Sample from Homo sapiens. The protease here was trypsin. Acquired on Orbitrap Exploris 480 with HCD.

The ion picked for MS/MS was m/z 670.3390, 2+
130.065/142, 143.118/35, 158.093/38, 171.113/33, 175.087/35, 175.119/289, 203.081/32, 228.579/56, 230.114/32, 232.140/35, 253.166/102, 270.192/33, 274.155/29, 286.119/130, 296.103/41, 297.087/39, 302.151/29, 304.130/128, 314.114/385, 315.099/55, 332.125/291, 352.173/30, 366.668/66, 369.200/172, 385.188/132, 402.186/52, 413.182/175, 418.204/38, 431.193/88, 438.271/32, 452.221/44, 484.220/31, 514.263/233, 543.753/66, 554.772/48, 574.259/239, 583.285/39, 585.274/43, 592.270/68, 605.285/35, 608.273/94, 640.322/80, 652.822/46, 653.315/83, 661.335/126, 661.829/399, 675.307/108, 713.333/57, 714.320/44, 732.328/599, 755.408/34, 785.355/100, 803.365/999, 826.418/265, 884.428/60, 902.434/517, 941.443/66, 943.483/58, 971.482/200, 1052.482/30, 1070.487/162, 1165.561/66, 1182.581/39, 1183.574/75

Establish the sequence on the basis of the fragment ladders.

The precursor appears at m/z 670.3390 with charge 2+; its neutral mass is 1338.663 Da.

Reading the y ions from the C-terminus, with water plus a proton (19.018) as the start:
y1 175.119: +156.101 = R
y2 232.140: +57.021 = G
y3 369.200: +137.060 = H
y5 585.274: +216.074 = a gap, perhaps D + T, or E + S
y6 713.333: +128.059 = Q
y7 826.418: +113.085 = L/I
y8 941.443: +115.025 = D
y9 1070.487: +129.044 = E
Last y -> MH+ (whole peptide): 269.18 = a gap, perhaps L/I + R

b ladder as read from the N-terminus, with a proton (1.007) as the base:
b2 270.192: +269.185 = a gap, perhaps L/I + R
b4 514.263: +244.071 = a gap, perhaps D + E, or M(+15.99) + P
b6 755.408: +241.145 = a gap, perhaps L/I + Q
b8 971.482: +216.074 = a gap, perhaps D + T, or E + S
b10 1165.561: +194.079 = a gap, perhaps G + H
From the last b ion up to MH+ less water: 156.10 = R

Putting the steps together: [269.185]EDLQ[216.074]HGR. This is not a full sequence. L = Leu or Ile.

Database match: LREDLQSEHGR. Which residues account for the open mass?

LR weighs 269.185, for the gap of 269.185.
SE weighs 216.075, for the gap of 216.074.
Its calculated mass is 1338.664 Da, and the precursor gives 1338.663.

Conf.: 99%
Peak labels: y1 at 175.119; y2 at 232.140; y3 at 369.200; y5 at 585.274; y6 at 713.333; y7 at 826.418; y8 at 941.443; y9 at 1070.487; b2 at 270.192; b4 at 514.263; b6 at 755.408; b8 at 971.482; b9^2 at 554.772; b10 at 1165.561; b10^2 at 583.285; y1-NH3 at 158.093; y3-NH3 at 352.173; y9-H2O at 1052.482; y10-NH3^2 at 605.285; b2-NH3 at 253.166; a8 at 943.483; parent-H2O^2 at 661.335; parent-NH3^2 at 661.829